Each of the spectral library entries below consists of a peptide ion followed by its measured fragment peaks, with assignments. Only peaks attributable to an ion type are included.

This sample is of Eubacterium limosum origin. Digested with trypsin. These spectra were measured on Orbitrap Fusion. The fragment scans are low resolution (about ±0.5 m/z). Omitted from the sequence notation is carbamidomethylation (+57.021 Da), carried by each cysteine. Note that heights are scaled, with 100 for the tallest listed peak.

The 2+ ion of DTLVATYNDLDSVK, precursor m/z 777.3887
312.12	22	b3-18
330.13	12	b3
429.23	33	b4
448.37	15	y4
500.33	18	b5
583.33	14	b6-18
601.37	16	b6
669.56	14	y12^2
676.33	15	y6
746.45	30	b7-18
764.35	48	b7
765.46	16	b7 iso1
768.34	76	precursor-18^2
790.50	100	y7
791.46	29	y7 iso1
953.52	44	y8
954.46	21	y8 iso1
1054.57	53	y9
1055.62	32	y9 iso1
1107.54	13	y10-18
1125.61	95	y10
1126.53	54	y10 iso1
1221.63	19	b11
1224.68	21	y11
1225.70	12	y11 iso1
1407.66	28	b13
Probability: 0.99

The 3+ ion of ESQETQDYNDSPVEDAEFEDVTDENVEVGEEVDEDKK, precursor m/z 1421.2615
810.17	33	y14^2
867.69	23	y15^2
967.74	30	y17^2
1025.10	63	y18^2
1048.42	78	y9
1049.48	39	y9 iso1
1089.59	35	y19^2
1147.53	55	y10
1162.91	33	y20^2
1192.43	23	b10-18
1210.46	33	b10
1227.71	32	y21^2
1276.51	70	y11
1277.58	34	y11 iso1
1279.37	29	b11-18
1320.74	51	y23^2
1385.30	65	y24^2
1483.24	99	y26^2
1493.75	45	b26^2 or b13
1526.81	100	y27^2
1584.47	72	y28^2
1780.33	44	y31^2
1895.13	38	y33^2
Probability: 0.99